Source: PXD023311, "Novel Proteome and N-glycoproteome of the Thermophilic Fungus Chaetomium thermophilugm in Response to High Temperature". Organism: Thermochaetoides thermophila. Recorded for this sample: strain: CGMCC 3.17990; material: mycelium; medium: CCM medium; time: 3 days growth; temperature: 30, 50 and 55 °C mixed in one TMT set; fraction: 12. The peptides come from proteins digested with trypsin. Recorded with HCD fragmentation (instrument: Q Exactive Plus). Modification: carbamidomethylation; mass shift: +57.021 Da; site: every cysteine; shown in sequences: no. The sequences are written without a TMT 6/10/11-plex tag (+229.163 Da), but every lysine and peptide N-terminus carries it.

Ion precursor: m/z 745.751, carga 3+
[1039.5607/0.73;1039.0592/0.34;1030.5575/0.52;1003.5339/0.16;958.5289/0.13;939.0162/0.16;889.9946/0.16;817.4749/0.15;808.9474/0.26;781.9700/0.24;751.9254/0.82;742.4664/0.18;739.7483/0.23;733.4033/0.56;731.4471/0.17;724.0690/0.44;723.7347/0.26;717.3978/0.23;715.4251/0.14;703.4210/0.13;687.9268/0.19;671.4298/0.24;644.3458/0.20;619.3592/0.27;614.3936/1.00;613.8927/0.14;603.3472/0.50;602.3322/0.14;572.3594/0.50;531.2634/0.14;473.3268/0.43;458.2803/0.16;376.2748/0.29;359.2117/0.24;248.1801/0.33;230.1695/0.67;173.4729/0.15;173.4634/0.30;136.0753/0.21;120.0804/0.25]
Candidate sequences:
1. EVSGISLDKN[+0.9840]NNEK - 0.98
Elemental formula: C87[13C]12H166N21[15N]3O33 | Cleavages seen: 8 of 13 | Protein: non-specific serine/threonine protein kinase (CTHT_0004130, G0RZT6) | Species: Chaetomium thermophilum | Neutral mass: 2234.231 Da | Stretches of unproven order: S3-G4, I5-S6, L7-D8, K9-N10, N12-E13
Peak identities: 230.1695 cleaved tag; 359.2117 b1; 376.2748 y1; 458.2803 b2; 602.3322 b4; 603.3472 y6²⁺; 619.3592 y3; 717.3978 y8²⁺; 733.4033 y4; 739.7483 p-H2O³⁺; 751.9254 b10²⁺; 808.9474 b11²⁺; 939.0162 y13²⁺; 1030.5575 b8